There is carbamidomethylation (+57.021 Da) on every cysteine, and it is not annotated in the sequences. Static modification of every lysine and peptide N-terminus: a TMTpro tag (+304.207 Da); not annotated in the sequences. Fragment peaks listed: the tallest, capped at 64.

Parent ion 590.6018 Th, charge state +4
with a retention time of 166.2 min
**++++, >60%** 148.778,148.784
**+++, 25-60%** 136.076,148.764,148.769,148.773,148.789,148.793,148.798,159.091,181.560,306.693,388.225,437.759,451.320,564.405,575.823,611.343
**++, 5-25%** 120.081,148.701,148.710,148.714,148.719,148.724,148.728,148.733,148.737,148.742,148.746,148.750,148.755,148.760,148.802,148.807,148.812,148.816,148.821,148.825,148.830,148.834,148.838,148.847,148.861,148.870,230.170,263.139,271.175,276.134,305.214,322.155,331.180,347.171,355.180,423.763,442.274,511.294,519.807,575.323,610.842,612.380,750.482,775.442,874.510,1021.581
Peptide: HVAYVFQALIYWIK - confident
Mods: only the fixed ones
Calculated monoisotopic mass: 2358.3749 Da
Precursor error: +1.3 ppm
Matched intensity: 38%
Bond coverage: 11 of 13
From protein: E3 ubiquitin-protein ligase UBR5 (UBR5, O95071)
Protein positions: 1946-1959
Protein's organism: Homo sapiens
Observed mass: 2358.378 Da
Fragment matches:
451.320: y1
388.225: b4 2+
159.091: immonium W
564.405: y2
437.759: b5 2+
611.343: b8 2+ isotope
136.076: immonium Y
306.693: b3 2+
610.842: b8 2+
575.323: b7 2+
775.442: b4
874.510: b5
612.380: b3
511.294: b6 2+
120.081: immonium F
442.274: b1
1021.581: b6
750.482: y3
271.175: b2 2+
347.171: FQA internal
305.214: whole tag

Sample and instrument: Organism: Homo sapiens. Sample details: strain: HEK293T; material: cell lysate; extract: DBIA-labelled cysteine peptides, streptavidin enrichment. The proteins were cleaved with trypsin. Spectra were acquired by HCD fragmentation; the instrument was Orbitrap Eclipse.